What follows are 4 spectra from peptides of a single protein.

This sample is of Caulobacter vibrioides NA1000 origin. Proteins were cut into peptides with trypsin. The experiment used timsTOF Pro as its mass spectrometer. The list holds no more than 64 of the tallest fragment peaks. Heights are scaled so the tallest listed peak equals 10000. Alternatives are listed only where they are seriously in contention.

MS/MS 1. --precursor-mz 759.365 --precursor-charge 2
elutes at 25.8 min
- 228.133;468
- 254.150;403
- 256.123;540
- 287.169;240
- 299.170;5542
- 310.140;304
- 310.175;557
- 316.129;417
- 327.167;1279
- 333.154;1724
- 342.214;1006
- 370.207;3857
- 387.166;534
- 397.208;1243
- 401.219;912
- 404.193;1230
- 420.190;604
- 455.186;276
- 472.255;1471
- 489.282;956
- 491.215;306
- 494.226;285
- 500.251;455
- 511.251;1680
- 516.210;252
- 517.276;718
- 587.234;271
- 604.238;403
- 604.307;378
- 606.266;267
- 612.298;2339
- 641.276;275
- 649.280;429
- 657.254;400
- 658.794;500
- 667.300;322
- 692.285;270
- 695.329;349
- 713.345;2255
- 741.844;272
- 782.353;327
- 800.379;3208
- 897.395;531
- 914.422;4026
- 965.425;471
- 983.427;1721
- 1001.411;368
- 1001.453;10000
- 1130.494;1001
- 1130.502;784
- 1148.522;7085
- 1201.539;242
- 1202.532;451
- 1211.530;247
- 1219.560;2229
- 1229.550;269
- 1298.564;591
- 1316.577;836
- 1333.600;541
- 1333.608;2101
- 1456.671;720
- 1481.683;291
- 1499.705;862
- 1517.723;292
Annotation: {"y2": 310.18, "y3": 397.21, "y4": 511.25, "y5": 612.30, "y6": 713.35, "y7": 800.38, "y8": 914.42, "y9": 1001.45, "y10": 1148.52, "y11": 1219.56, "y12": 1333.60, "y12(2+)": 667.30, "b3": 299.17, "b4": 370.21, "b5": 517.28, "b6": 604.31, "y4-NH3": 494.23, "y6-H2O": 695.33, "y8-NH3": 897.40, "y10-H2O": 1130.50, "y11-H2O": 1201.54, "y11-NH3": 1202.53, "y12-NH3": 1316.58, "y12-NH3(2+)": 658.79, "b5-NH3": 500.25, "a4": 342.21, "a5": 489.28, "prec": 1517.72, "internal IN": 228.13, "internal NAF": 333.15, "internal NAFS": 420.19}
Best candidate: AINAFSNSTTNSYK, probability 99%

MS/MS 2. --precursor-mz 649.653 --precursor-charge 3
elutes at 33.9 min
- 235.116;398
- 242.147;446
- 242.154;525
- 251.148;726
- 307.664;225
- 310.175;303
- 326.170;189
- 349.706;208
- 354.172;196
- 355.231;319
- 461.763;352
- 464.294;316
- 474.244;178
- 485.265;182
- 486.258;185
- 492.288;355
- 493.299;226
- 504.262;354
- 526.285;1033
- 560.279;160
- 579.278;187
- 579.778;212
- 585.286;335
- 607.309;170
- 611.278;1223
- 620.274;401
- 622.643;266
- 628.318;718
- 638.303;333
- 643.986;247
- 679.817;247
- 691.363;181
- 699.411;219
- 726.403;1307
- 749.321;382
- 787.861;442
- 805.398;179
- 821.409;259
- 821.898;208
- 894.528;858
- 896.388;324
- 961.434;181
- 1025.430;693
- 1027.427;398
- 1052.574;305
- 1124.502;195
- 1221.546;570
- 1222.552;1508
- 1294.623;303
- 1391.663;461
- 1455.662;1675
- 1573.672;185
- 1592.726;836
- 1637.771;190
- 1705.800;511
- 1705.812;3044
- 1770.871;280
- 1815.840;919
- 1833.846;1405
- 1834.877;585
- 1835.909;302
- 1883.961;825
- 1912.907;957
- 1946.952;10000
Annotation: {"y2": 310.18, "y4": 620.27, "y5": 749.32, "y6": 896.39, "y7": 1025.43, "y8": 1124.50, "y9": 1221.55, "y9(2+)": 611.28, "y10(2+)": 679.82, "y11": 1455.66, "y12": 1592.73, "y13": 1705.80, "y14": 1833.85, "b2": 242.15, "b3": 355.23, "b4": 492.29, "b6": 726.40, "b8(2+)": 461.76, "b9(2+)": 526.29, "b13": 1637.77, "y7-CH4SO": 961.43, "y9-CH4SO(2+)": 579.28, "y11-CH4SO": 1391.66, "y12-H2O(2+)": 787.86, "y14-H2O": 1815.84, "a4": 464.29, "prec-CH4SO(3+)": 628.32, "prec-NH3(3+)": 643.99, "prec": 1946.95, "internal PVE": 326.17, "internal PHPVE": 560.28, "y9-CH4SO(2+) isotope": 579.78}
Best candidate: LQLHPHPVEFEM[Oxidation]YYK, probability 99%

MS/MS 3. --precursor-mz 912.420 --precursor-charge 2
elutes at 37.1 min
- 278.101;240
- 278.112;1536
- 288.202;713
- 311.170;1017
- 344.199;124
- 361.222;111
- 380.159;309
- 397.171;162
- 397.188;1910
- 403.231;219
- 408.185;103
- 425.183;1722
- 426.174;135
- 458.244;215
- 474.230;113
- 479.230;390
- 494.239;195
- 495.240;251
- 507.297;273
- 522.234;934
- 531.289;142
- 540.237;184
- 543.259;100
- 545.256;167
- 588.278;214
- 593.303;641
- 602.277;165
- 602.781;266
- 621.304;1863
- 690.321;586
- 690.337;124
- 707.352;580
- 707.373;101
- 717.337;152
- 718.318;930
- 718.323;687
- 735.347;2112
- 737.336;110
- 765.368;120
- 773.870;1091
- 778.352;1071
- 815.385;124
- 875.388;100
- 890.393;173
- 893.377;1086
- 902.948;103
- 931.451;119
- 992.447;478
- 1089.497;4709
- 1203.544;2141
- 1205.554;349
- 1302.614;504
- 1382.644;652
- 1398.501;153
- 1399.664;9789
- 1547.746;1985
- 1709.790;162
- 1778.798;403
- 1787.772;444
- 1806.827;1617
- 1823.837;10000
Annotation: {"y2": 288.20, "y3": 403.23, "y4": 531.29, "y6": 778.35, "y7": 893.38, "y8": 992.45, "y9": 1089.50, "y9(2+)": 545.26, "y10": 1203.54, "y10(2+)": 602.28, "y11": 1302.61, "y12": 1399.66, "y13(2+)": 773.87, "y14": 1709.79, "b3": 278.11, "b4": 425.18, "b5": 522.23, "b6": 621.30, "b7": 735.35, "y12-NH3": 1382.64, "y15-NH3(2+)": 875.39, "b7-H2O": 717.34, "b7-NH3": 718.32, "a4": 397.19, "a5": 494.24, "a7": 707.35, "prec": 1823.84, "internal PVN": 311.17, "internal FPV": 344.20}
Best candidate: GGYFPVNPVDSC[Carbamidomethyl]QDLR, probability 99%

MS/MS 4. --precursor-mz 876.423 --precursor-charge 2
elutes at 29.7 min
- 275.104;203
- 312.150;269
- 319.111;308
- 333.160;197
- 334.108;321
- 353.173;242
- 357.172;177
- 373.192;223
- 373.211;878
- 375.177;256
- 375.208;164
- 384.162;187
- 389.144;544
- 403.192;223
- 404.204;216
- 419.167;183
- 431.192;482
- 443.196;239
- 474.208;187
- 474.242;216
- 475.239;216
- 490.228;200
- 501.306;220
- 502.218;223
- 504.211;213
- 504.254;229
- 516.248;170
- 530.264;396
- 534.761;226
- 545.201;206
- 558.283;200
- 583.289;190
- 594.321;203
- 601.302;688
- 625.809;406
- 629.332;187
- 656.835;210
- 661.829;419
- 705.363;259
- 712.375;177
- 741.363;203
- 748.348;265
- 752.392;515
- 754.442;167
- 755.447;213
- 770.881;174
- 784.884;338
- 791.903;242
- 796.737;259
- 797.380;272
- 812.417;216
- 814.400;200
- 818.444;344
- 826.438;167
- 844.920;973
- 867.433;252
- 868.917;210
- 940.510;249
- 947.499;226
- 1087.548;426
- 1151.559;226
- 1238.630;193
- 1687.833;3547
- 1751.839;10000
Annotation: {"y3": 373.21, "y4": 501.31, "y6": 705.36, "y7": 818.44, "y8": 947.50, "y8(2+)": 474.24, "y10": 1151.56, "y11(2+)": 625.81, "b4": 431.19, "b6": 601.30, "b7": 748.35, "y9-CH4SO": 940.51, "y10-CH4SO": 1087.55, "b6-H2O": 583.29, "b8-CH4SO": 741.36, "prec-H2O(2+)": 867.43, "prec": 1751.84}
Best candidate: GEMLAVM[Oxidation]GELGM[Oxidation]KPEK, probability 99%

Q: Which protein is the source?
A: Glutamine synthetase (glnA, A0A0H3C9D7).

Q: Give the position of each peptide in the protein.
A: GGYFPVNPVDSCQDLR (179-194), GEMLAVMGELGMKPEK (195-210), AINAFSNSTTNSYK (308-321), LQLHPHPVEFEMYYK (454-468).

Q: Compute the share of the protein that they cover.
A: Coverage: 61 of 469 residues, 13%.